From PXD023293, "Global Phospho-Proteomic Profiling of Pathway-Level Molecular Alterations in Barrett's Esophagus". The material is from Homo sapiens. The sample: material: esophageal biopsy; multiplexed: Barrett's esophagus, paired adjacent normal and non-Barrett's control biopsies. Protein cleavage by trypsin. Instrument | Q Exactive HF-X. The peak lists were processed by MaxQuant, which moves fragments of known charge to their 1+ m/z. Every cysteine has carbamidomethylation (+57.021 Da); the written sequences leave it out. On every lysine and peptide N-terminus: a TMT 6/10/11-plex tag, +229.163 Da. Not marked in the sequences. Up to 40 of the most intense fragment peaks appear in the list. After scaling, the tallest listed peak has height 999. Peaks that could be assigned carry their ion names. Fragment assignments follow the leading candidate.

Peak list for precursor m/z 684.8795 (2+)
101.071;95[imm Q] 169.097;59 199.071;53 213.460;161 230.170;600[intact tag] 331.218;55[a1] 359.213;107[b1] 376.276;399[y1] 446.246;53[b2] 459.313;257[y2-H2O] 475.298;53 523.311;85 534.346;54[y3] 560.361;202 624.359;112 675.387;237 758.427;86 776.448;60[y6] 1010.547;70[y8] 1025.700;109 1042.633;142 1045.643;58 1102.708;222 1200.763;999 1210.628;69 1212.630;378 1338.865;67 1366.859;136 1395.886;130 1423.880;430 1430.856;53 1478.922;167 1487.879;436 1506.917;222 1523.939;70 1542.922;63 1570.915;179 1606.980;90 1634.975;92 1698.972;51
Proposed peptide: ESFGGQGTK
Estimated confidence: 0.99
PTMs: only the fixed ones; Share of listed intensity explained: 25%; Bond coverage: 5 of 8; Organism: Homo sapiens; Neutral mass: 1367.744 Da